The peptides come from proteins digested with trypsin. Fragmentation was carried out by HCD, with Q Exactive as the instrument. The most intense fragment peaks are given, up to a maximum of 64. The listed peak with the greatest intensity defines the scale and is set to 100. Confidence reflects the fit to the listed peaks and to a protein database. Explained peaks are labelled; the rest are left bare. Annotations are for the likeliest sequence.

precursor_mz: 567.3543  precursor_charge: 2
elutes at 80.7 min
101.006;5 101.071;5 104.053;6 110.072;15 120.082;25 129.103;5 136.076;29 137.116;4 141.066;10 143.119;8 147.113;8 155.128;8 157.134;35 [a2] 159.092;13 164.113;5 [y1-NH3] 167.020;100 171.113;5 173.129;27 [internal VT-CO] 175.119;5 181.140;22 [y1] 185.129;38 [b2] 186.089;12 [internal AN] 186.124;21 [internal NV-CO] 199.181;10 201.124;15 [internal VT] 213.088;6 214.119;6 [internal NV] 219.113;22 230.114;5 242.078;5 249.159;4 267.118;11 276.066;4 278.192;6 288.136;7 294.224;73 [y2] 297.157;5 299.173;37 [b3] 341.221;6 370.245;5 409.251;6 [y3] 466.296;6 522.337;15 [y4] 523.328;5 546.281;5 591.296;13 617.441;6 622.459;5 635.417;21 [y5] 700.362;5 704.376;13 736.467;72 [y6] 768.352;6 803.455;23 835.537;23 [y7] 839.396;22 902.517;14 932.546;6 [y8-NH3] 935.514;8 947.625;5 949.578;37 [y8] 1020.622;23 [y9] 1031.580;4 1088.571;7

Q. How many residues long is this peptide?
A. The peptide is 10 residues long.

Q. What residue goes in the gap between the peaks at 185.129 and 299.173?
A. Measured gap 114.044 versus residue mass 114.043: a match to asparagine (N).

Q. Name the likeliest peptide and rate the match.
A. IANVTLIDLR[Label:13C(6)]
Reliability: confident, 99%

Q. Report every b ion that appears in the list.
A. b2 and b3.